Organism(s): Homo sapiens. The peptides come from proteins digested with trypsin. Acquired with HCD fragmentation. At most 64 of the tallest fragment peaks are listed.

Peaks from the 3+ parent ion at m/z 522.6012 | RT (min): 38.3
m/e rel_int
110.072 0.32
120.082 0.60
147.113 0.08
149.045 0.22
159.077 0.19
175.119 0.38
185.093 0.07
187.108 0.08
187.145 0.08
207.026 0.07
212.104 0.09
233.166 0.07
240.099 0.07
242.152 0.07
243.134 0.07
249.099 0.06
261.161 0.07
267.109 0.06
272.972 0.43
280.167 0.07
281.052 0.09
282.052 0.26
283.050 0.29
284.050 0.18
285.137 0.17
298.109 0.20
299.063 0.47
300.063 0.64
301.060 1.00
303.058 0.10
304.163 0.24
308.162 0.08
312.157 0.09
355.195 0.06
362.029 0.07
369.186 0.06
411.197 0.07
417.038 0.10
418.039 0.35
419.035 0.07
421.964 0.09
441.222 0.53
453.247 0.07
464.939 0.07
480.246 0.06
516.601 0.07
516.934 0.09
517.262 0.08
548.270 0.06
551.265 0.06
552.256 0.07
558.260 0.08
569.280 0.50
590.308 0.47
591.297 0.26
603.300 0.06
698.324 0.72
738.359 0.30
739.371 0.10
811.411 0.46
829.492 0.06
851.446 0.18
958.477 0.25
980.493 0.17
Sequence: QTLQHFLEQHER [99%]
Chemical formula: C68H104N22O21; Calculated mass: 1564.7746 Da; Precursor error: +4.5 ppm; Explained intensity: 50%; Source protein: Pre-mRNA-processing factor 40 homolog B (PRPF40B, Q6NWY9); Location: 348-359; Organism: Homo sapiens; Measured neutral mass: 1564.782 Da; Order not fixed by the main ion series: Q1-Q4
Peaks accounted for:
* 110.07 = imm(H)
* 120.08 = imm(F)
* 175.12 = y(1)
* 212.10 = b(2)-18
* 233.17 = internal-FL-28
* 242.15 = internal-LQ
* 243.13 = internal-LE
* 249.10 = internal-HE-18
* 261.16 = internal-FL
* 267.11 = internal-HE
* 285.14 = internal-HF
* 304.16 = y(2)
* 441.22 = y(3)
* 453.25 = b(4)-18
* 516.60 = precursor-18^3
* 516.93 = precursor-18^3+i
* 548.27 = y(8)^2
* 551.27 = y(4)-18
* 552.26 = y(4)-17
* 569.28 = y(4)
* 590.31 = b(5)-18
* 603.30 = y(9)-18^2
* 698.32 = y(5)
* 738.36 = b(6)-17
* 811.41 = y(6)
* 851.45 = b(7)-17
* 958.48 = y(7)
* 980.49 = b(8)-17